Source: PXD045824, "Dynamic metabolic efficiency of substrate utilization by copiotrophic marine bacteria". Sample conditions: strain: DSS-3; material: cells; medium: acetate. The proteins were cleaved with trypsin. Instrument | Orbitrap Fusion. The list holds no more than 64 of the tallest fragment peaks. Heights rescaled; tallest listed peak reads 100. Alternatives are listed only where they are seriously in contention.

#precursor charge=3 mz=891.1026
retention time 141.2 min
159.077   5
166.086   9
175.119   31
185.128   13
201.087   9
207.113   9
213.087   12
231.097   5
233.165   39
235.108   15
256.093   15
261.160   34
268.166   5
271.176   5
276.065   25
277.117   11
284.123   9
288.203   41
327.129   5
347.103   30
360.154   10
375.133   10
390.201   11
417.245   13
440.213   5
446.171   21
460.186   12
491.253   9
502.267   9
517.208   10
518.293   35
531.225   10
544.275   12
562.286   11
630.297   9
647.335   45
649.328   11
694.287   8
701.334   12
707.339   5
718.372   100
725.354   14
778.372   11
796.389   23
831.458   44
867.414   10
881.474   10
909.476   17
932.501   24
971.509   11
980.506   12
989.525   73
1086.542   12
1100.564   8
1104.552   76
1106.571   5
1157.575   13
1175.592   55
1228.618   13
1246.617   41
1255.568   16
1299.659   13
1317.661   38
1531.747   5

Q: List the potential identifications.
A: LFETAYALAC[Carbamidomethyl]DVAAADGTLAETELR
Confidence: 99%
Also possible: nothing close

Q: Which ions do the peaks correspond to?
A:
175.119	y1 +R
288.203	y2 +L
417.245	y3 +E
518.293	y4 +T
647.335	y5 +E
718.372	y6 +A
831.458	y7 +L
932.501	y8 +T
989.525	y9 +G
1104.552	y10 +D
1175.592	y11 +A
1246.617	y12 +A
1317.661	y13 +A
1531.747	y15 +DV
261.160	b2 +LF
390.201	b3 +E
491.253	b4 +T
562.286	b5 +A
725.354	b6 +Y
796.389	b7 +A
909.476	b8 +L
980.506	b9 +A
1255.568	b11 +C[Carbamidomethyl]D
271.176	y2-NH3
971.509	y9-H2O
1086.542	y10-H2O
1157.575	y11-H2O
1228.618	y12-H2O
1299.659	y13-H2O
544.275	b5-H2O
707.339	b6-H2O
778.372	b7-H2O
233.165	a2
881.474	a8
159.077	internal GT
185.128	internal AL
201.087	internal AE
207.113	internal AY-CO
213.087	internal ET-H2O
231.097	internal ET
235.108	internal AY
276.065	internal C[Carbamidomethyl]D
277.117	internal FE
347.103	internal AC[Carbamidomethyl]D
375.133	internal C[Carbamidomethyl]DV
446.171	internal AC[Carbamidomethyl]DV
460.186	internal LAC[Carbamidomethyl]D

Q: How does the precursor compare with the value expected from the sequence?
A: The calculated m/z equals 891.1022; accordingly, the error equals +0.5 ppm.

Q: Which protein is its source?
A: Co-chaperone DjlA N-terminal domain-containing protein (SPO0452, Q5LW90, Ruegeria pomeroyi), residues 87 to 111.